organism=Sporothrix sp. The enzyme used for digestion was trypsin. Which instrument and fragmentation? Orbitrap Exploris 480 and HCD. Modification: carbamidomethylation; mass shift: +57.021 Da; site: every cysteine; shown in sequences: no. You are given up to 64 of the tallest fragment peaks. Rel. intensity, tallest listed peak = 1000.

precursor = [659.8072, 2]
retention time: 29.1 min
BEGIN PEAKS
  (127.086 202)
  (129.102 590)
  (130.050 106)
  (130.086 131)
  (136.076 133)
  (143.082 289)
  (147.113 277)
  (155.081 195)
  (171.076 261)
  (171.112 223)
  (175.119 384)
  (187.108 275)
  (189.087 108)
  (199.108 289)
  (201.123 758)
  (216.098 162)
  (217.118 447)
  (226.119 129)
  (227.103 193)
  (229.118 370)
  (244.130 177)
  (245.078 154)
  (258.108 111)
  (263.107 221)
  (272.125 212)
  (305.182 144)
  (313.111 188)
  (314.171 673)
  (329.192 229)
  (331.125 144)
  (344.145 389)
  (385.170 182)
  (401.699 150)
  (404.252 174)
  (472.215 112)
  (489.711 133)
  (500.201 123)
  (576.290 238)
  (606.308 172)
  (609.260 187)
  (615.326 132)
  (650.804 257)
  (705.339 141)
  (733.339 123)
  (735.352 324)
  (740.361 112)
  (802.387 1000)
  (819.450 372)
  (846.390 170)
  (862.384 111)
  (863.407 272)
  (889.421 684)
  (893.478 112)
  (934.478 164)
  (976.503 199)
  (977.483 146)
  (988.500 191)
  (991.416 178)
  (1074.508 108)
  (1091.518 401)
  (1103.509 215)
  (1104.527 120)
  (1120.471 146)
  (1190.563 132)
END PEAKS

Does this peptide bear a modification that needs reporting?
No.

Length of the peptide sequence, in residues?
Its length is 12 residues.

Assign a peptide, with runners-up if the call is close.
QSDVSPEAMQAR
Reliability: 0.99

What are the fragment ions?
175.119 = y1; 576.290 = y5; 705.339 = y6; 802.387 = y7; 401.699 = y7^2; 889.421 = y8; 988.500 = y9; 1103.509 = y10; 1190.563 = y11; 216.098 = b2; 331.125 = b3; 313.111 = b3-H2O; 500.201 = b5-NH3; 650.804 = precursor-H2O^2; 385.170 = SPEA internal
Likely interfering peptide: VEDLQESDVGTK/2 at m/z 660.32, with 147.113 = y1; 229.118 = b2; 305.182 = y3; 344.145 = b3; 404.252 = y4; 606.308 = y6; 735.352 = y7; 863.407 = y8; 976.503 = y9; 1091.518 = y10